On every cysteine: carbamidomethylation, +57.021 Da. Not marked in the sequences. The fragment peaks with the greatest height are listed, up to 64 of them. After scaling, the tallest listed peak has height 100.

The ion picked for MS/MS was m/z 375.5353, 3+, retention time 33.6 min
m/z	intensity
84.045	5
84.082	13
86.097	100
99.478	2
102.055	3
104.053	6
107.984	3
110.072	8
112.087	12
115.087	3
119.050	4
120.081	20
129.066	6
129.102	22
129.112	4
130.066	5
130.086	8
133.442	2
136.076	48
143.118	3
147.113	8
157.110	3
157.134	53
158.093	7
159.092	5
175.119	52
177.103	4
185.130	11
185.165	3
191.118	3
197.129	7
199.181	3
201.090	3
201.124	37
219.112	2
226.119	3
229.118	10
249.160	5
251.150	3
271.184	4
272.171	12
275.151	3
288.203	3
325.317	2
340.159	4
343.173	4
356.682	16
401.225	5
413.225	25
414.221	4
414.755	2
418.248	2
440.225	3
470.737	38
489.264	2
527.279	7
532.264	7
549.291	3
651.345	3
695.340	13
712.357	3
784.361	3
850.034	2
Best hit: ALDLYMSRR 0.50 or ALDIYMSRR 0.50
Neutral mass: 1123.584 Da
Ion assignments (first sequence): {"imm L/I": 86.097, "imm M": 104.053, "imm R-17": 112.087, "imm R": 129.112, "imm Y": 136.076, "y1-18": 157.110, "a2": 157.134, "y1-17": 158.093, "y1": 175.119, "b2": 185.130, "internal LD-28": 201.124, "internal LD": 229.118, "y4^2": 275.151, "y5^2": 356.682, "y3-17": 401.225, "y6^2": 413.225, "y3": 418.248, "y7^2": 470.737, "y8^2": 527.279, "y4-17": 532.264, "y4": 549.291, "y5-17": 695.340, "y5": 712.357}

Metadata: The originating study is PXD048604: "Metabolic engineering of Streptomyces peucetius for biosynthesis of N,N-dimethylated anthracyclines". Biological source: Streptomyces peucetius subsp. caesius. Peptides were generated by digestion with trypsin. Data were collected with HCD fragmentation on Q Exactive HF.